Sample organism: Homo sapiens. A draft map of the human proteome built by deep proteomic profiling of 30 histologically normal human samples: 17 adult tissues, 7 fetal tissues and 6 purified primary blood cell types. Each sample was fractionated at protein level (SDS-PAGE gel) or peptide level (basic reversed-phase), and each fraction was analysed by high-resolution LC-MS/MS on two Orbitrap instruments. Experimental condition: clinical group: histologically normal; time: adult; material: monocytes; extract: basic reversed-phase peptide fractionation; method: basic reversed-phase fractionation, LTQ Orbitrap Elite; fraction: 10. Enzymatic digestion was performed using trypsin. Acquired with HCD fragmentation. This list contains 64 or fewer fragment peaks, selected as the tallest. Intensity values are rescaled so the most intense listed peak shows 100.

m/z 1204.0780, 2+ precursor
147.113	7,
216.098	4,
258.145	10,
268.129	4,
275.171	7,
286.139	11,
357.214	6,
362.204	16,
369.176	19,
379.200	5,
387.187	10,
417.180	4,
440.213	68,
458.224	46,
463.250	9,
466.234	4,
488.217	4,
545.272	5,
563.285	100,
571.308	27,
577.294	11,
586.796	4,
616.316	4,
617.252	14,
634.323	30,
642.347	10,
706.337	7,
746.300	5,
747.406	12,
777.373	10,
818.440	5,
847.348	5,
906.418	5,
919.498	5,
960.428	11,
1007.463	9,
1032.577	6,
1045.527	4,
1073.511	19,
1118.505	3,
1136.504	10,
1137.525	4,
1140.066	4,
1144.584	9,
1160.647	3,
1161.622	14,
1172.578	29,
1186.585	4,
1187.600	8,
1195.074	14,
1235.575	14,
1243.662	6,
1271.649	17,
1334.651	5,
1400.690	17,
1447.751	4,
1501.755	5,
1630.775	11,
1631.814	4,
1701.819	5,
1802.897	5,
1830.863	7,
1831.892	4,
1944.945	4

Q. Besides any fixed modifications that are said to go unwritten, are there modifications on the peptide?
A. No reportable modification.

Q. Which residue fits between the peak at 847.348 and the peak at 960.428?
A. The interval measures 113.080 and matches leucine or isoleucine (L/I), residue mass 113.084.

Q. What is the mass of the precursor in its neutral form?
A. 2406.141 Da, calculated as (m/z − 1.00728) × 2.

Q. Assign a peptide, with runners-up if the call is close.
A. ESREDETLLVVETEAENTSQK
ID confidence: secure, 98%
Close rivals: nothing close

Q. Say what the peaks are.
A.
y1	147.11
y2-17	258.15
y2	275.17
y3	362.20
y4	463.25
y5	577.29
b10^2	586.80
b5	617.25
y6	706.34
b6	746.30
y7	777.37
b7	847.35
y8	906.42
b8	960.43
y9	1007.46
b9	1073.51
y10-18	1118.51
y10	1136.50
a10	1144.58
b10	1172.58
parent-18^2	1195.07
y11	1235.58
a11	1243.66
b11	1271.65
y12	1334.65
b12	1400.69
b14	1630.78
b15	1701.82
b16	1830.86

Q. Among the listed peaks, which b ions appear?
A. b5, b6, b7, b8, b9, b10, b11, b12, b14, b15 and b16.

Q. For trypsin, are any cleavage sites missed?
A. It contains 1, located after R3.

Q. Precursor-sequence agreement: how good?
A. Taking 1204.0772 as the calculated m/z, the error equals +0.7 ppm.

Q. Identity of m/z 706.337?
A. m/z 706.337 corresponds to y6, i.e. the last 6 residues (ENTSQK), charge 1+.